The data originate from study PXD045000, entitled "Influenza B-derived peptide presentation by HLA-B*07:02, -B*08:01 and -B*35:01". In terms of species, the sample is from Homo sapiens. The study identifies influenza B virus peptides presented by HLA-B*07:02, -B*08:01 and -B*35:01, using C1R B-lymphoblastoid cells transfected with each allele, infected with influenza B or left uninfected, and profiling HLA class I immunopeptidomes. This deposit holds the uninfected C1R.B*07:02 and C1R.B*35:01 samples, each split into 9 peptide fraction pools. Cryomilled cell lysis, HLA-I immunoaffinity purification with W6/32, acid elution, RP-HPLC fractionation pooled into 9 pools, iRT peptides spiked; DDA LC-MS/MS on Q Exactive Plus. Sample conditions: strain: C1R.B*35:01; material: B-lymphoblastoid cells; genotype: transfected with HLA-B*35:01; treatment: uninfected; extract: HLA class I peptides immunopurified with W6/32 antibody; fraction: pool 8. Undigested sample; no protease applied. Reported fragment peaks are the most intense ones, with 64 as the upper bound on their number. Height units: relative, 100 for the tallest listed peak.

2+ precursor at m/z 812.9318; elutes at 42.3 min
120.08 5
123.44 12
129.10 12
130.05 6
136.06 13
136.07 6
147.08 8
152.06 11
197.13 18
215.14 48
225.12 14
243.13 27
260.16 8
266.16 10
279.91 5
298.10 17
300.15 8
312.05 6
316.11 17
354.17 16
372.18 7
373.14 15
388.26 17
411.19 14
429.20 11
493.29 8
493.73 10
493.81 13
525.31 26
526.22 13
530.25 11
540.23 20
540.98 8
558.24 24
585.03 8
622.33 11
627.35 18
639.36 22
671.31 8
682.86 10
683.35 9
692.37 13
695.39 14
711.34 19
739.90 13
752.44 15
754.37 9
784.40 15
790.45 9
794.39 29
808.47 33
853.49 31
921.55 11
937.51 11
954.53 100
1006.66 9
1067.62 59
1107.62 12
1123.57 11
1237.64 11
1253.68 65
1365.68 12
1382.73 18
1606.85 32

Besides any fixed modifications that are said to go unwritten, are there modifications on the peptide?
No, none to report.

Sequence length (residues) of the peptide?
14 residues long.

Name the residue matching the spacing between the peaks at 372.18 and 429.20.
The distance between the peaks is 57.02, which fits the residue mass of glycine (G), 57.02.

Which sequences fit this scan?
ELEGEITTLNHKLQ [99%]

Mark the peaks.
[(147.08, "y1"), (260.16, "y2"), (388.26, "y3"), (525.31, "y4"), (639.36, "y5"), (752.44, "y6"), (853.49, "y7"), (954.53, "y8"), (1067.62, "y9"), (1253.68, "y11"), (627.35, "y11(2+)"), (1382.73, "y12"), (243.13, "b2"), (372.18, "b3"), (429.20, "b4"), (558.24, "b5"), (1365.68, "b12"), (683.35, "b12(2+)"), (739.90, "b13(2+)"), (130.05, "y1-NH3"), (622.33, "y5-NH3"), (937.51, "y8-NH3"), (682.86, "y12-H2O(2+)"), (225.12, "b2-H2O"), (354.17, "b3-H2O"), (411.19, "b4-H2O"), (540.23, "b5-H2O"), (754.37, "b7-H2O"), (215.14, "a2"), (530.25, "a5"), (266.16, "int(HK)"), (298.10, "int(EGE-H2O)"), (316.11, "int(EGE)"), (493.29, "int(LNHK)")]

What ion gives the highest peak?
The signal at m/z 954.53 corresponds to y8, namely the last 8 residues (TTLNHKLQ), charge 1+.